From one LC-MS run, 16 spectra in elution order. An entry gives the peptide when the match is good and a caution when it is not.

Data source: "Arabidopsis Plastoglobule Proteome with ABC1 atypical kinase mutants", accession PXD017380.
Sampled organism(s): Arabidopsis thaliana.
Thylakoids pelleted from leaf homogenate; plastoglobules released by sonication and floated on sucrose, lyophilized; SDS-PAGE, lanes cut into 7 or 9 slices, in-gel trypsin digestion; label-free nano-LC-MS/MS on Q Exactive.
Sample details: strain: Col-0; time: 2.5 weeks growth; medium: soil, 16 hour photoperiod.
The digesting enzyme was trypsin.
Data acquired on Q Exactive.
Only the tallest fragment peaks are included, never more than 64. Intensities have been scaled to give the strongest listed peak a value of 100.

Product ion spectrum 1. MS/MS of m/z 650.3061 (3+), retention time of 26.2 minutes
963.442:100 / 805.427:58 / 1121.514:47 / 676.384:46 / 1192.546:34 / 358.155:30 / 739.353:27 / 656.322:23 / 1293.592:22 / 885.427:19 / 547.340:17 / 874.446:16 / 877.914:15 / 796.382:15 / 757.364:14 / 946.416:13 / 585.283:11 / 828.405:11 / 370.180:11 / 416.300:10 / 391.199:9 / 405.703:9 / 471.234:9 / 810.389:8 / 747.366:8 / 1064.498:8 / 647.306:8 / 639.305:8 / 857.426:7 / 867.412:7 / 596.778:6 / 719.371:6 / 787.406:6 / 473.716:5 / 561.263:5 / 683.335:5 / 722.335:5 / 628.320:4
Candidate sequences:
  GHYLNATAGTC[Carbamidomethyl]E[Dehydrated]EM[Oxidation]IKR | very low
  GHYLNATAGTC[Carbamidomethyl]E[Dehydrated]EM[Oxidation]LKR | very low
  GHYLNATAGTC[Carbamidomethyl]EE[Dehydrated]M[Oxidation]IKR | very low
Observed mass: 1947.896 Da
Identified fragments (top candidate):
y7	963.44
y9	1121.51
y10	1192.55
b3	358.16
b7-H2O	739.35
b6	656.32
y11	1293.59
b9	885.43
y15²⁺	877.91
y14²⁺	796.38
b7	757.36
y7-NH3	946.42
b5	585.28
b8	828.41
b7-H2O²⁺	370.18
y3	416.30
internal YLN	391.20
b8-H2O²⁺	405.70
b4	471.23
b8-H2O	810.39
y8	1064.50
y11²⁺	647.31
a9	857.43
b9-H2O	867.41
y10²⁺	596.78
y7-NH3²⁺	473.72
y9²⁺	561.26
a6	628.32

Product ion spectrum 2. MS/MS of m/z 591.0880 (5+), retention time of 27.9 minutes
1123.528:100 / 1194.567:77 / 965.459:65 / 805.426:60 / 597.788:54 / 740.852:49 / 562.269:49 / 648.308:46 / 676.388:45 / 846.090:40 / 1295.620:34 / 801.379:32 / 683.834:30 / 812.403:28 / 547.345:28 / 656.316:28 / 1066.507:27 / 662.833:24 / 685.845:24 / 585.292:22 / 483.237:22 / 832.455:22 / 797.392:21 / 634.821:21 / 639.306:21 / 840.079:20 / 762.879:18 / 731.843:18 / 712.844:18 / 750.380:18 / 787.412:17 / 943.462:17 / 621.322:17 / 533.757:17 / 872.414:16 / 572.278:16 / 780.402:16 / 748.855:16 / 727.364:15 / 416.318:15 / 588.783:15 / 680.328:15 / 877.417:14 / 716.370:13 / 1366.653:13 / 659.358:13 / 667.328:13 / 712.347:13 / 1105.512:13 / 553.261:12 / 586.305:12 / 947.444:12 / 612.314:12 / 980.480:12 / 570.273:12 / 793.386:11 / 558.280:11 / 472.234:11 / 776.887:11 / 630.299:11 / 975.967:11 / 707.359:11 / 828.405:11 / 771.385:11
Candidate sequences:
  SQAETGEIK[Carbamidomethyl]GHYLNATAGTC[Carbamidomethyl]EEMIKR | very low
  SQAETGEIK[Carbamidomethyl]GHYLNATAGTC[Carbamidomethyl]EEMLKR | very low
  SQAETGEIKGH[Carbamidomethyl]YLNATAGTC[Carbamidomethyl]EEMIKR | very low
Observed mass: 2950.404 Da
Identified fragments (top candidate):
y9	1123.53
y10	1194.57
y7	965.46
y6	805.43
y10²⁺	597.79
y13²⁺	740.85
y9²⁺	562.27
y11²⁺	648.31
y5	676.39
y22³⁺	846.09
y11	1295.62
y12²⁺	683.83
y21³⁺	812.40
y4	547.35
y8	1066.51
y7²⁺	483.24
y14²⁺	797.39
y11-H2O²⁺	639.31
y13-H2O²⁺	731.84
y19³⁺	750.38
y6-H2O	787.41
b18²⁺	943.46
y8²⁺	533.76
b13-H2O²⁺	727.36
y10-H2O²⁺	588.78
y12	1366.65
y5-NH3	659.36
y9-H2O	1105.51
y9-H2O²⁺	553.26
b14²⁺	793.39
y17²⁺	975.97

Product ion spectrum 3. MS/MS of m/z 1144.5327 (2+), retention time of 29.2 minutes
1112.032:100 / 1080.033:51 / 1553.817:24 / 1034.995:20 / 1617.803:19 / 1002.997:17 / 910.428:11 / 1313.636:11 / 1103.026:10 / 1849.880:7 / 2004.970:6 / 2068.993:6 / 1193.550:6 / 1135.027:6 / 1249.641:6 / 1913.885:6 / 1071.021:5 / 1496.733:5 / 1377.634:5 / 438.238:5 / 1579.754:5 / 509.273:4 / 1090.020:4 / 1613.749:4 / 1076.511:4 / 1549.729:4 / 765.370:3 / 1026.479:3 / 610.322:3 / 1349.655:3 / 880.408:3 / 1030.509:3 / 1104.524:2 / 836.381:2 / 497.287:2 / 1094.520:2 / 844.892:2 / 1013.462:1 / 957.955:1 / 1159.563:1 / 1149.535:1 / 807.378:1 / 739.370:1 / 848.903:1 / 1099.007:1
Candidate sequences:
  AMPN[Deamidated]IMMFRPADGNETAGAYK isolated at M+2 | low
  AMPNIMMFRPADGNETAGAYK isolated at M+3 | low
Observed mass: 2287.051 Da (M+2 peak)
Identified fragments (top candidate):
y9	910.43
y12	1193.55
p-NH3²⁺	1135.03
y14	1496.73
y4	438.24
y5	509.27
y6	610.32
y13	1349.66
y8-NH3	836.38
y7	739.37
y20-H2O²⁺	1099.01

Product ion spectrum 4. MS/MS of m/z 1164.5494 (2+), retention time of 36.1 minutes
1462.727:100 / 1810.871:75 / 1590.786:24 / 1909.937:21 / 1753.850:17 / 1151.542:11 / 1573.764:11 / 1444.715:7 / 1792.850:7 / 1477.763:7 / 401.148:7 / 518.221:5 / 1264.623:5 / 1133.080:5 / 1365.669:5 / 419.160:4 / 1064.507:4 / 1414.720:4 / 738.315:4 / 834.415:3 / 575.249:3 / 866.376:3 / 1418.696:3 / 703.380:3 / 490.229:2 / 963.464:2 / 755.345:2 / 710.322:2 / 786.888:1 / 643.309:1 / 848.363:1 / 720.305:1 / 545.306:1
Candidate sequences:
  M[Dioxidation]PSAVGYQPTLSTEMGTLQER | fairly high
Theoretical neutral mass: 2327.0773 Da
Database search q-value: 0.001
Source protein: ATP synthase subunit beta, chloroplastic (atpB, P19366)
Observed mass: 2327.084 Da
Order not fixed by the main ion series: M1-A4, G16-T17, L18-R21
Identified fragments:
y13	1462.73
y16	1810.87
y14	1590.79
y17	1909.94
y15	1753.85
y10	1151.54
y14-NH3	1573.76
y13-H2O	1444.72
y16-H2O	1792.85
b4-H2O	401.15
y11	1264.62
y12	1365.67
b4	419.16
y9	1064.51
b7	738.32
y7	834.42
b6	575.25
b8	866.38
y6	703.38
internal YQPT	490.23
y8	963.46
a7	710.32
y14-H2O²⁺	786.89
b8-H2O	848.36
b7-H2O	720.31
y4	545.31

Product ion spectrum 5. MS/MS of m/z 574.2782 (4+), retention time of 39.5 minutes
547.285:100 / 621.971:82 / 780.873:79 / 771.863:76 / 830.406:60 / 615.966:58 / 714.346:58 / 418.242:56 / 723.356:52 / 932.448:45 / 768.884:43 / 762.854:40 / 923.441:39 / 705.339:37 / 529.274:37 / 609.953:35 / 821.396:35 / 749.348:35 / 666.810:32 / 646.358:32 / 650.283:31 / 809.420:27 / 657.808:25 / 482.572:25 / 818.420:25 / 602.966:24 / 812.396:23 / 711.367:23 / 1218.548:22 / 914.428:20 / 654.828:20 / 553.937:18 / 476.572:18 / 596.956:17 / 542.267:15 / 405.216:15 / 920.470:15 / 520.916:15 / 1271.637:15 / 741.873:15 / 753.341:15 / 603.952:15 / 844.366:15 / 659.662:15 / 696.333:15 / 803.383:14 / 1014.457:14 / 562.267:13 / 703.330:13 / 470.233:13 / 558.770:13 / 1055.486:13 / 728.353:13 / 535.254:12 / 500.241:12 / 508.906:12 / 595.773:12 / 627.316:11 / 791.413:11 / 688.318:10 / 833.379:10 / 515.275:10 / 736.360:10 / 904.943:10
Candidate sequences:
  ESTLGFVDLLRDDYVEKDR, carrying an aluminium ion in place of three protons (+23.958 Da) at an undetermined site | fairly high
Source protein: Ribulose bisphosphate carboxylase large chain (rbcL, O03042)
Observed mass: 2293.084 Da
Identified fragments:
y4	547.29
y15³⁺	621.97
y12²⁺	780.87
y12-H2O²⁺	771.86
y13²⁺	830.41
y3	418.24
y15²⁺	932.45
y15-H2O²⁺	923.44
y4-H2O	529.27
y13-H2O²⁺	821.40
y5	646.36
y6	809.42
y14³⁺	602.97
y11²⁺	711.37
y10²⁺	654.83
y13³⁺	553.94
y6²⁺	405.22
y12³⁺	520.92
y16³⁺	659.66
b5-H2O	470.23
y6-H2O	791.41

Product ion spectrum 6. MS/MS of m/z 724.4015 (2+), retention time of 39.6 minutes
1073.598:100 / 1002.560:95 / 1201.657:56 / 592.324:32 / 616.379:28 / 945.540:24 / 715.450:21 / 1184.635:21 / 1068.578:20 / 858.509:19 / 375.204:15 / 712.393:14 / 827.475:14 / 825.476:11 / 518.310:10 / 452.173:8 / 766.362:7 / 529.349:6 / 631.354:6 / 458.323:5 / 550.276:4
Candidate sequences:
  FVQAGSE[Methyl]VSALLGR | fairly high
Theoretical neutral mass: 1446.7831 Da
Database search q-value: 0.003
Source protein: ATP synthase subunit beta, chloroplastic (atpB, P19366)
Observed mass: 1446.788 Da
Order not fixed by the main ion series: F1-V2, A10-R14
Identified fragments:
y11	1073.60
y10	1002.56
y12	1201.66
y12-H2O²⁺	592.32
y6	616.38
y9	945.54
y7	715.45
y12-NH3	1184.64
y8	858.51
b3	375.20
y5	529.35

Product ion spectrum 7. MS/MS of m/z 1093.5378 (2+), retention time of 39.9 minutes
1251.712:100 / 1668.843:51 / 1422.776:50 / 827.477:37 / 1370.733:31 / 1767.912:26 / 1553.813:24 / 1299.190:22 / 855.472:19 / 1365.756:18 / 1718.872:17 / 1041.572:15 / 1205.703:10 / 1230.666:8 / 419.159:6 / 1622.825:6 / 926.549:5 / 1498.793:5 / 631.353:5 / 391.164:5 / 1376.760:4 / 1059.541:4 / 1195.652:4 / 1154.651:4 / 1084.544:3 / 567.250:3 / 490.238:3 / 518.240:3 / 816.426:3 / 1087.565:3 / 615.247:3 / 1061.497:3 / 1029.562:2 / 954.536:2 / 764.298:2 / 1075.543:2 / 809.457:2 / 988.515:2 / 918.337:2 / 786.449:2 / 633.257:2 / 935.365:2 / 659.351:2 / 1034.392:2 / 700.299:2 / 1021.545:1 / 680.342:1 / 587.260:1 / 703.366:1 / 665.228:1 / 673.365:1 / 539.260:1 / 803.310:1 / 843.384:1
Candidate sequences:
  GM[Oxidation]DVVDMGNPLS[Formyl]VPVGGATLGR | fairly high
Theoretical neutral mass: 2185.0507 Da
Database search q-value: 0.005
Source protein: ATP synthase subunit beta, chloroplastic (atpB, P19366)
Observed mass: 2185.061 Da
Order not fixed by the main ion series: G1-V4, P14-V15, G16-R22
Identified fragments:
y13	1251.71
y17	1668.84
y15	1422.78
y9	827.48
y18	1767.91
y16	1553.81
y14	1365.76
y11	1041.57
b4	419.16
y10	926.55
y7	631.35
a4	391.16
y12	1154.65
b6-H2O	615.25
b7	764.30
b9-NH3	918.34
b6	633.26
b9	935.37
b7-CH4SO	700.30
b8-H2O	803.31

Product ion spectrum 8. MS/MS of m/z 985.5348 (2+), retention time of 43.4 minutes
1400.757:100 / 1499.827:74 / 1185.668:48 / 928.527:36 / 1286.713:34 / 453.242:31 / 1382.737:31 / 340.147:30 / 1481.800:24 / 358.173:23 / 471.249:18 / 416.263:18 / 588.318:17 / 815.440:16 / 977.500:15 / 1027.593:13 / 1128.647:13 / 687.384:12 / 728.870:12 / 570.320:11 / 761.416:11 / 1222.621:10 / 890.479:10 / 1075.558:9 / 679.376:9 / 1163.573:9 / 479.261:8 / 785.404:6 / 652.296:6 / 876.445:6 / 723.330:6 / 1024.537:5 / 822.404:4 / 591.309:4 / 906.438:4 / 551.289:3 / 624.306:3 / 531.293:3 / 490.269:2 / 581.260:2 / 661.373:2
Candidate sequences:
  [Formyl]-EVTIVNTGTVLQVGDGIAR | medium
  EVT[Formyl]IVNTGTVLQVGDGIAR | very low
Source protein: ATP synthase subunit alpha, chloroplastic (atpA, P56757)
Observed mass: 1969.055 Da
Identified fragments (top candidate):
y14	1400.76
y15	1499.83
y12	1185.67
y9	928.53
y13	1286.71
b4-H2O	453.24
b3-H2O	340.15
y15-H2O	1481.80
b4	471.25
y4	416.26
y6	588.32
y8	815.44
y10	1027.59
y11	1128.65
y7	687.38
b5	570.32
b7	785.40
b10-H2O	1024.54
y5	531.29

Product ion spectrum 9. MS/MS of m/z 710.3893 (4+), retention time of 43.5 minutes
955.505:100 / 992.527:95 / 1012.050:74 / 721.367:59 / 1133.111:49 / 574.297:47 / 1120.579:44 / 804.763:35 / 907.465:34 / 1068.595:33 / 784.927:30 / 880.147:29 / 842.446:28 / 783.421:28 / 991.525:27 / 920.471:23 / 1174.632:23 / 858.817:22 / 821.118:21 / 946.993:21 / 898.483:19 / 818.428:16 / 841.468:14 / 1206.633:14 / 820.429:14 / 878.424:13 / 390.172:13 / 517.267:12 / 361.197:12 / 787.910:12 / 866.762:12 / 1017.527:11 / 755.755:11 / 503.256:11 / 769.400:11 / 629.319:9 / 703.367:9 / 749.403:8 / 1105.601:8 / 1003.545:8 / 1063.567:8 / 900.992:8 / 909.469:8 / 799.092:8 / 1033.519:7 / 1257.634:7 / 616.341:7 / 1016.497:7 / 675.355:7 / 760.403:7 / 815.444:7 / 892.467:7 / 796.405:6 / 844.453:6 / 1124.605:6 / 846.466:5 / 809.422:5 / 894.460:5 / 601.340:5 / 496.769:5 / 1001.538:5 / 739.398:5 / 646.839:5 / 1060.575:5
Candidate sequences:
  TVLIMELINNIAK[Carbamidomethyl]AHGGVSVFGGVGER | very low
Observed mass: 2837.528 Da
Identified fragments:
y7	721.37
b21²⁺	1133.11
y6	574.30
y12	1120.58
y23³⁺	804.76
y9	907.47
y25³⁺	880.15
y24³⁺	842.45
y23²⁺	1206.63
y8	820.43
y5	517.27
b21³⁺	755.76
y13²⁺	629.32
y11	1063.57
y13	1257.63
b10-NH3	1124.61
b19-NH3²⁺	1001.54

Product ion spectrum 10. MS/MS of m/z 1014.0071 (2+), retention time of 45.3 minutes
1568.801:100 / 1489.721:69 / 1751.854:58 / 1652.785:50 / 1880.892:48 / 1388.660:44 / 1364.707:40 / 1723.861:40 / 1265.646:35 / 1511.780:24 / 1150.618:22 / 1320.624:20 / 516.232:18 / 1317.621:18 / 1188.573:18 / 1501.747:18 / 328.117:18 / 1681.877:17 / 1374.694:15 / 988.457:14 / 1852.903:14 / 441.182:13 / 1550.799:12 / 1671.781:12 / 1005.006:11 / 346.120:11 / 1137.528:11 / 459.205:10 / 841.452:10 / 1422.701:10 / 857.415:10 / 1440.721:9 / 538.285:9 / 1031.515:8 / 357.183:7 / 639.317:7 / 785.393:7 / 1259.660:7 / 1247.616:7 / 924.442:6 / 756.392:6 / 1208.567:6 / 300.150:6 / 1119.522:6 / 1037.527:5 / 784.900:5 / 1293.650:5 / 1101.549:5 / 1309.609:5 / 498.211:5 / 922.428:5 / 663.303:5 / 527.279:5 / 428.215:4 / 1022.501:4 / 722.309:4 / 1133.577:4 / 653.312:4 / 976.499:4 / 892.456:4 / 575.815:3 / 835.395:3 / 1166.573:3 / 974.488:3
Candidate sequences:
  [Formyl]-ESTLGFVDLLRDDYVEK | low
  ES[Formyl]TLGFVDLLRDDYVEK | very low
  EST[Formyl]LGFVDLLRDDYVEK | very low
Source protein: Ribulose bisphosphate carboxylase large chain (rbcL, O03042)
Observed mass: 2026.000 Da
Identified fragments (top candidate):
y13	1568.80
b13	1489.72
b15	1751.85
b14	1652.79
b16	1880.89
y11	1364.71
a15	1723.86
y10	1265.65
y12	1511.78
y9	1150.62
b5	516.23
b3-H2O	328.12
y14	1681.88
b12	1374.69
y16-NH3	1852.90
y13-H2O	1550.80
p-H2O²⁺	1005.01
b3	346.12
b4	459.21
y14²⁺	841.45
y4	538.29
b11	1259.66
y10-H2O	1247.62
y7	924.44
y12²⁺	756.39
y8	1037.53
y13²⁺	784.90
b5-H2O	498.21
b6	663.30
y9-NH3	1133.58
y5	653.31
y9²⁺	575.82

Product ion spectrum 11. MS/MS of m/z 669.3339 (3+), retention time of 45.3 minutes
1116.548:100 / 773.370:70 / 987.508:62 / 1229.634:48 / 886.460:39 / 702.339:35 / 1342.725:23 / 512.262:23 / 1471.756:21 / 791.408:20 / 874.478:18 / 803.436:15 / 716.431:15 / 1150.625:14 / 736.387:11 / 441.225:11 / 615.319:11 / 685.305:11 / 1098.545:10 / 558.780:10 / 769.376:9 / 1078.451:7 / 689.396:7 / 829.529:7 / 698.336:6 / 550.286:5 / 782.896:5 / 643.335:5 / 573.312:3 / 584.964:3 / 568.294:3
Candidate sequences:
  GYWQELIETLAW[Trp->Kynurenin]AHER | fairly high
Theoretical neutral mass: 2004.9694 Da
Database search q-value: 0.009
Observed mass: 2004.980 Da
Order not fixed by the main ion series: G1-Q4, H14-R16
Identified fragments:
y9	1116.55
y6	773.37
y8	987.51
y10	1229.63
y7	886.46
y5	702.34
y11	1342.73
y4	512.26
y12	1471.76
y13-H2O²⁺	791.41
y12²⁺	736.39
y3	441.23
y10²⁺	615.32
y5-NH3	685.31
y9-H2O	1098.55
y9²⁺	558.78

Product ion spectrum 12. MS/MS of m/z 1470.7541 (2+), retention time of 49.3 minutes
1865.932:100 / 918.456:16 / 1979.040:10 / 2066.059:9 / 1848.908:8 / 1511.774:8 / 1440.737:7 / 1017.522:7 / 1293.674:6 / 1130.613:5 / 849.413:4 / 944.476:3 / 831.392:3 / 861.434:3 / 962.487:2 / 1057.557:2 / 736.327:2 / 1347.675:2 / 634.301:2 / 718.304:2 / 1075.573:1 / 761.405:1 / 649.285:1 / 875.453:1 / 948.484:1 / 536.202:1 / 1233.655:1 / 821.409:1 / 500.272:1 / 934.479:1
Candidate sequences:
  LILSGEFDSLPEQAFYLVGNIDEATAK | fairly high
Theoretical neutral mass: 2939.4804 Da
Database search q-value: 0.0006
Source protein: ATP synthase subunit beta, chloroplastic (atpB, P19366)
Observed mass: 2939.494 Da
Cleavage: one end was not made by the enzyme
Order not fixed by the main ion series: L1-D8, P11-Q13, N20-I21, D22-K27
Identified fragments:
y17	1865.93
y9	918.46
y18	1979.04
y19	2066.06
y17-NH3	1848.91
y14	1511.77
y13	1440.74
y10	1017.52
y12	1293.67
y11	1130.61
b9-H2O	944.48
y8	861.43
b9	962.49
b10-H2O	1057.56
y6	634.30
b10	1075.57
b8	875.45

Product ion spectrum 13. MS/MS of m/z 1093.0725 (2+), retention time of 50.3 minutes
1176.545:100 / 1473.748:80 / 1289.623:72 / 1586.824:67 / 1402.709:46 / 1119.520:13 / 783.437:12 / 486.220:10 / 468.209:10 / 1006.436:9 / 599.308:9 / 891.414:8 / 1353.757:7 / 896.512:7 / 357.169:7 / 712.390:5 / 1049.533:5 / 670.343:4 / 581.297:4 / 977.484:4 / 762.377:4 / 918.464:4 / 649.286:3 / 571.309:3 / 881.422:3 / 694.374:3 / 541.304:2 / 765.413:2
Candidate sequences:
  ELQDIIAILGLDELSE[Methyl]EDR | very low
  ELQDIIAILGLDELSEE[Methyl]DR | very low
  ELQDIIAILGLDELSEED[Methyl]R | very low
Source protein: ATP synthase subunit beta, chloroplastic (atpB, P19366)
Observed mass: 2184.130 Da
Identified fragments (top candidate):
y10	1176.55
y13	1473.75
y11	1289.62
y14	1586.82
y12	1402.71
y9	1119.52
b7	783.44
b4	486.22
b4-H2O	468.21
y8	1006.44
b5	599.31
y7	891.41
b8	896.51
b6	712.39
b5-H2O	581.30
y6	762.38
y5	649.29
a5	571.31
b6-H2O	694.37
b7-H2O	765.41

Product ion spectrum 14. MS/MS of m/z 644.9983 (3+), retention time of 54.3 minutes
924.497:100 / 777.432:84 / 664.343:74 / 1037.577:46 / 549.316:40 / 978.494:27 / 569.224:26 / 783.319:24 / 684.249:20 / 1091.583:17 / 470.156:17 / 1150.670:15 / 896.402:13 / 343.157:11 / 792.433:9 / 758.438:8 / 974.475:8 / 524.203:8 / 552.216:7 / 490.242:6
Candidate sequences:
  DVN[Ammonia-loss]EQDVLLFIDNIFR | low
  DVNEQ[Ammonia-loss]DVLLFIDNIFR | very low
Observed mass: 1931.973 Da
Identified fragments (top candidate):
y7	924.50
y6	777.43
y5	664.34
y8	1037.58
y4	549.32
b5	569.22
b7	783.32
b6	684.25
internal N[Ammonia-loss]EQD	470.16
y9	1150.67
b8	896.40

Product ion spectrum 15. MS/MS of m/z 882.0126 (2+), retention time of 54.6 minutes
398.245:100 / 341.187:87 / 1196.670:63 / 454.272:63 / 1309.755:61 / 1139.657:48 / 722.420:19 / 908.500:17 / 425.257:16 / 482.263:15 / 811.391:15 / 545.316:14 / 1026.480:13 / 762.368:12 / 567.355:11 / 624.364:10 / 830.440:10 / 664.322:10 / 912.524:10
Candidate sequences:
  [Formyl]-IAQIIGPVLDVAFPPGK | low
Observed mass: 1762.011 Da
Identified fragments:
y4	398.25
b3	341.19
y12	1196.67
b4	454.27
y13	1309.76
y11	1139.66
y5	545.32
b5	567.36
b6	624.36
y8	830.44

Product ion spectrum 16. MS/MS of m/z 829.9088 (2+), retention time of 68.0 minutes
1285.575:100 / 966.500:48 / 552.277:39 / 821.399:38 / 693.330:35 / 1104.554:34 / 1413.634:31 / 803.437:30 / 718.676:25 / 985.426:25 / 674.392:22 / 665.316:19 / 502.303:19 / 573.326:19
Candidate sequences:
  [Formyl]-IVGEEHYETAQQVK | fairly high
Theoretical neutral mass: 1657.7948 Da
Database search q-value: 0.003
Source protein: ATP synthase subunit beta, chloroplastic (atpB, P19366)
Observed mass: 1657.803 Da
Order not fixed by the main ion series: I1-E5, V13-K14
Identified fragments:
b11	1285.58
y8	966.50
y9²⁺	552.28
p-NH3²⁺	821.40
b6	693.33
b12	1413.63
y7	803.44
b8	985.43
y6	674.39
y4	502.30
y5	573.33